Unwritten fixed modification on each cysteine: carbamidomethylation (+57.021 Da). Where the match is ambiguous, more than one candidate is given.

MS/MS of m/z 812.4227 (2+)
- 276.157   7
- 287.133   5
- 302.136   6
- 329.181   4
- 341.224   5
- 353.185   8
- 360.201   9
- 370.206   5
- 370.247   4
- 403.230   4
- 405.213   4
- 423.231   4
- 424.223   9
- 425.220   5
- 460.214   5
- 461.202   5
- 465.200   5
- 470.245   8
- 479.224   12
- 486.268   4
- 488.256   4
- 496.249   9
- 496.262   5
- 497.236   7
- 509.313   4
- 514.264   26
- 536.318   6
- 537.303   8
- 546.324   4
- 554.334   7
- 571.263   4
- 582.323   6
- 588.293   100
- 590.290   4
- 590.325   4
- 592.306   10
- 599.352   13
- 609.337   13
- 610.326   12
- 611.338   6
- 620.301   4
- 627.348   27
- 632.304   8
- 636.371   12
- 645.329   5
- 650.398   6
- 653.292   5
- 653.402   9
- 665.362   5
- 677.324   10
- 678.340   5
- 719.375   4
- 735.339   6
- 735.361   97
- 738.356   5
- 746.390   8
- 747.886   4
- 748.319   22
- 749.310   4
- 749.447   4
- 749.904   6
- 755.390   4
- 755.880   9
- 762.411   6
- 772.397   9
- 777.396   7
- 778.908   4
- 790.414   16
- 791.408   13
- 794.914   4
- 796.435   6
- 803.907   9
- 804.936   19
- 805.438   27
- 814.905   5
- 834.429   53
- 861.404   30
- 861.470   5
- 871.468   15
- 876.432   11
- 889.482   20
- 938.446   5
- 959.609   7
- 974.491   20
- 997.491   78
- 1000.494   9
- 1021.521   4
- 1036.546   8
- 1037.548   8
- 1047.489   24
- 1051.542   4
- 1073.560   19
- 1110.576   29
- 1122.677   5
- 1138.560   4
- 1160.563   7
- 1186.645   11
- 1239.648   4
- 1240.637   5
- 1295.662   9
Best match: LGGTGQLYVFPMANR, probability 0.99
Modifications: none
Elemental formula: C73H114N20O20S
Calculated mass: 1622.8239 Da
Explained intensity: 52%
Cleavages seen: 8 of 14
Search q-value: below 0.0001
Neutral mass: 1622.831 Da
Order taken from the database: G2-T4, G5-Q6, P11-M12, A13-R15
Marked peaks:
- y3 +ANR, 360.20
- y5 +PM, 588.29
- y6 +F, 735.36
- y7 +V, 834.43
- y8 +Y, 997.49
- y9 +L, 1110.58
- y11 +GQ, 1295.66
- y14 2+ +GGT, 755.88
- b4, 329.18
- b6 +GQ, 514.26
- b7 +L, 627.35
- b8 +Y, 790.41
- b9 +V, 889.48
- b10 +F, 1036.55
- y5-NH3, 571.26
- b6-H2O, 496.25
- b6-NH3, 497.24
- b7-H2O, 609.34
- b7-NH3, 610.33
- b8-H2O, 772.40
- b9-H2O, 871.47
- a6, 486.27
- a7, 599.35
- a8, 762.41
- p-NH3 2+, 803.91
- int TGQ, 287.13
- int QLY, 405.21
- b10 isotope, 1037.55

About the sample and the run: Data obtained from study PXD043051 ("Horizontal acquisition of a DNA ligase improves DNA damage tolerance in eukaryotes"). Species: Adineta vaga. Sample details: material: whole animal soluble protein extract. The protein sample was treated with trypsin for digestion. Data acquired on timsTOF Pro.